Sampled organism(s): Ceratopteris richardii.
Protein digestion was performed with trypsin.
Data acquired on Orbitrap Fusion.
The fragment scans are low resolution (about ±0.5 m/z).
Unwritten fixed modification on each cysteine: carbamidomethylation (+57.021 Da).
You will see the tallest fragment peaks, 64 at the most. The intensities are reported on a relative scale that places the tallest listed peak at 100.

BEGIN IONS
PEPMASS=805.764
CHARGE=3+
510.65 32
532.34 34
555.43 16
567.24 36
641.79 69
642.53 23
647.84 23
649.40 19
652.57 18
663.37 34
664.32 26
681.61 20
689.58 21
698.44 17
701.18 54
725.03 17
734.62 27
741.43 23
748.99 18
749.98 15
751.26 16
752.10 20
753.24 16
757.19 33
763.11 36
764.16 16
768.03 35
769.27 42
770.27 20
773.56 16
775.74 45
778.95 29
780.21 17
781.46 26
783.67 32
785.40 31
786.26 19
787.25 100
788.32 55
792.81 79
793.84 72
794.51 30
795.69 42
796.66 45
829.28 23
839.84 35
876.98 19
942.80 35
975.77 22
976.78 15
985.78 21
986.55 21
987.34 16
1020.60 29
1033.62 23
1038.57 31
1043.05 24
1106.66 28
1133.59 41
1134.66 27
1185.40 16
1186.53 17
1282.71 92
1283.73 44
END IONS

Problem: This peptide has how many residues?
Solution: A total of 22 residues.

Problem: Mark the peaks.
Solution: 532.34 [y5] | 567.24 [b11^2] | 641.79 [y11^2] | 663.37 [y6] | 689.58 [b13^2 or y12-H2O^2] | 698.44 [y12^2] | 763.11 [b14^2] | 876.98 [b16^2] | 942.80 [b17^2] | 975.77 [y18^2] | 1020.60 [b10] | 1033.62 [b19-H2O^2] | 1038.57 [y9] | 1106.66 [b20^2] | 1133.59 [b11] | 1134.66 [b11 13C] | 1282.71 [y11] | 1283.73 [y11 13C]

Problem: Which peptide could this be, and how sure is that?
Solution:
* LRPVPSGPTDLPFFDLMSIQGK | 0.99

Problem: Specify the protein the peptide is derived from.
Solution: Protoporphyrinogen oxidase (KP509_34G041000, A0A8T2QL57), residues 192 to 213.

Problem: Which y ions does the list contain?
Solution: y5, y6, y9, y11, y12 and y18.

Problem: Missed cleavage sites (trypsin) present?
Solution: No, none.